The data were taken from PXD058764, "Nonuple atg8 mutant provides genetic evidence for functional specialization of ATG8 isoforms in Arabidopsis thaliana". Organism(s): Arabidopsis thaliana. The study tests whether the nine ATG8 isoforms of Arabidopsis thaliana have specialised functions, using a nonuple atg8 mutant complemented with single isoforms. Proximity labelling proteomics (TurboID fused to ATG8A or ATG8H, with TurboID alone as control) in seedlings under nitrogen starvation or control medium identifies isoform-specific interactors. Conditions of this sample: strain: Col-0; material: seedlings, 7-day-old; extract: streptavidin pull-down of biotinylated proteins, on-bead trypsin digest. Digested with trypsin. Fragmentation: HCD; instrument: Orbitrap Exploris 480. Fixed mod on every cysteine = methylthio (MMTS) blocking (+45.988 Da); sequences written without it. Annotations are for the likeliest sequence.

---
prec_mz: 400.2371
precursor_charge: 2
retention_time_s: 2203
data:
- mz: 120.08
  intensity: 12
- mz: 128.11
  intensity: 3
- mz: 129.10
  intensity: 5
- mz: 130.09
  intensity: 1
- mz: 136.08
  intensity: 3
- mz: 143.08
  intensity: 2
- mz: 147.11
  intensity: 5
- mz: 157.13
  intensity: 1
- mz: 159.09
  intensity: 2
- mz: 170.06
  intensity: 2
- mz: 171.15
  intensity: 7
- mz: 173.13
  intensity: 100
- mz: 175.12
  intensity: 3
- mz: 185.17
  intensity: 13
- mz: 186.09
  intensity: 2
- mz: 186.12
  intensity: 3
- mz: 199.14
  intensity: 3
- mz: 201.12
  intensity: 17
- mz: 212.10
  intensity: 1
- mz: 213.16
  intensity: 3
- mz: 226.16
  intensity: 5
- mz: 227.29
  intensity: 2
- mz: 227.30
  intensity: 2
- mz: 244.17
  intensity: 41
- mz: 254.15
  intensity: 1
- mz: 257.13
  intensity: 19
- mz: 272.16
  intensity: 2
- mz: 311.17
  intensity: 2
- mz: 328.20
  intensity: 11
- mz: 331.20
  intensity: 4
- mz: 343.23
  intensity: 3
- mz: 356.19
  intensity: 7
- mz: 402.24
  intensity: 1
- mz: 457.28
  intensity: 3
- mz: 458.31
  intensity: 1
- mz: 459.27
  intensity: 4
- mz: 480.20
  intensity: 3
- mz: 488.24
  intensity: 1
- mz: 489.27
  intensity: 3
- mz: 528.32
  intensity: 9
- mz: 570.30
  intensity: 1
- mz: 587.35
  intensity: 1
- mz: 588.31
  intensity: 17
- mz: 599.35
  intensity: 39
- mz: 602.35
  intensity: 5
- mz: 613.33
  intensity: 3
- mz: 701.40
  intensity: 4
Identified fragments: y1 at 147.11, y2 at 244.17, y3 at 343.23, y6 at 599.35, b2 at 201.12, y1-H2O at 129.10, y1-NH3 at 130.09, y2-H2O at 226.16, b4-H2O at 311.17, a2 at 173.13, int(GAQ) at 257.13, int(GAQV) at 356.19
Peptide call: SLGAQVPK, probability 75% or SLAGQVPK, probability 15%
These differ by one swap of neighbours.
Precursor neutral mass: 798.460 Da